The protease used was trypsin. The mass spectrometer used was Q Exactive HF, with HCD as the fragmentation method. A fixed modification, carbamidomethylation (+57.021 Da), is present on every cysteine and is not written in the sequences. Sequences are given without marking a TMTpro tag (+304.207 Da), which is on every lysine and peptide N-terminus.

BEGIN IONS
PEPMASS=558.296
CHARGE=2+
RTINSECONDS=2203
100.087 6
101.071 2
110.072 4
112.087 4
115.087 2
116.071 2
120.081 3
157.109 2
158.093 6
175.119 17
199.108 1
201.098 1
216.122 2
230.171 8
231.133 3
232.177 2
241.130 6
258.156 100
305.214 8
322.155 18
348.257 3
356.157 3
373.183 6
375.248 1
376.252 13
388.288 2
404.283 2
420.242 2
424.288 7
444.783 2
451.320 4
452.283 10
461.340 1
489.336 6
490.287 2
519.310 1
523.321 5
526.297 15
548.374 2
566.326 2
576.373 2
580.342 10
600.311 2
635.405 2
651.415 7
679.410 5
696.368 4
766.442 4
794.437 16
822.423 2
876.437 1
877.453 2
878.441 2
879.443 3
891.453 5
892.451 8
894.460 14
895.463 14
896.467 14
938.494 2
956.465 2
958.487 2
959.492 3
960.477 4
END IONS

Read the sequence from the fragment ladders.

With m/z 558.296 and charge 2+, the precursor has a neutral mass of 1114.577 Da.

From the N-terminus, the b series, with one proton (1.007) as its origin:
b1 452.283: +451.276 = F with the terminal +304.21
b2 523.321: +71.038 = A
b3 580.342: +57.021 = G
b4 679.410: +99.068 = V
b5 794.437: +115.027 = D
Going from the last b ion to the whole peptide (MH+ minus water): 303.14 = a gap that fits M(+15.99) + R (order open)

Sequence with mass gaps: FAGVD[303.14].

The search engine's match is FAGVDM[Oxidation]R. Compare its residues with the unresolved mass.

303.14 Da is M[Oxidation]R, whose residues add up to 303.137.
Total: 1114.577 Da calculated, 1114.577 Da from the precursor.

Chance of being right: 99%
Ion assignments: 112.09 = imm. R-NH3; 120.08 = imm. F; 157.11 = y1-H2O; 158.09 = y1-NH3; 175.12 = y1; 258.16 = y2-CH4SO; 305.21 = whole tag; 322.16 = y2; 373.18 = y3-CH4SO; 424.29 = a1; 452.28 = b1; 523.32 = b2; 526.30 = p-CH4SO^2+; 580.34 = b3; 600.31 = y6-CH4SO; 651.42 = a4; 679.41 = b4; 766.44 = a5; 794.44 = b5